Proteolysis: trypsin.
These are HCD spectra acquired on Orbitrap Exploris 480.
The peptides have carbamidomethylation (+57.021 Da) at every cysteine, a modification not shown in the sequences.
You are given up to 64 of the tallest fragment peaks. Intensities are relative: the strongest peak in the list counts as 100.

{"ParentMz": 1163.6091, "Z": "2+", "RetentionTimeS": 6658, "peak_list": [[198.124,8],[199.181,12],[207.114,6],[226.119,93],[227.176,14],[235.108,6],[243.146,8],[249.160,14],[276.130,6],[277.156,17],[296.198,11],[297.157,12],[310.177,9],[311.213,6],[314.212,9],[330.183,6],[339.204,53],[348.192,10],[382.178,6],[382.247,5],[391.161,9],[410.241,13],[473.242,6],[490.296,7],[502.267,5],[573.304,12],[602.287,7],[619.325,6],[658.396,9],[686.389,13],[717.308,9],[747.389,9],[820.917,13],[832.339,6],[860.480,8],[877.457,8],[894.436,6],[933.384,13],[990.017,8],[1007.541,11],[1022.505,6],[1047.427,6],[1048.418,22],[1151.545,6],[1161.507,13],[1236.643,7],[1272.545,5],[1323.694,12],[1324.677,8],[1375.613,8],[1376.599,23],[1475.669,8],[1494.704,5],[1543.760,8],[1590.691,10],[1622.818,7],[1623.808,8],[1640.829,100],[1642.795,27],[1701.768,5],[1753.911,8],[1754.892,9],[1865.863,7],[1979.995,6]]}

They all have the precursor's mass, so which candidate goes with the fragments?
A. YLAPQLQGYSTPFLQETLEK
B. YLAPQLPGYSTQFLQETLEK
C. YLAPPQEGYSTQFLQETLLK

B. b and y ion matches: 14 for A, 17 for B and 3 for C.

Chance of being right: 99%
Fragment ions: 249.160: a(2); 277.156: b(2); 297.157: APQ internal; 330.183: b(3)-H2O; 339.204: PQL internal; 348.192: b(3); 410.241: LAPQ internal; 490.296: y(4); 573.304: b(5); 619.325: y(5); 658.396: a(6); 686.389: b(6); 747.389: y(6); 820.917: y(14)^2; 860.480: y(7); 877.457: y(15)^2; 990.017: y(17)^2; 1007.541: y(8); 1236.643: y(10); 1323.694: y(11); 1543.760: y(13); 1622.818: y(14)-H2O; 1623.808: y(14)-NH3; 1640.829: y(14); 1753.911: y(15)
Looks chimeric with: ILSFFQDVSQLNTDDEYYK, charge 2, m/z 1163.04; its peaks: 227.176: b(2); 310.177: y(2); 473.242: y(3); 602.287: y(4); 717.308: y(5); 832.339: y(6); 933.384: y(7); 1047.427: y(8); 1375.613: y(11)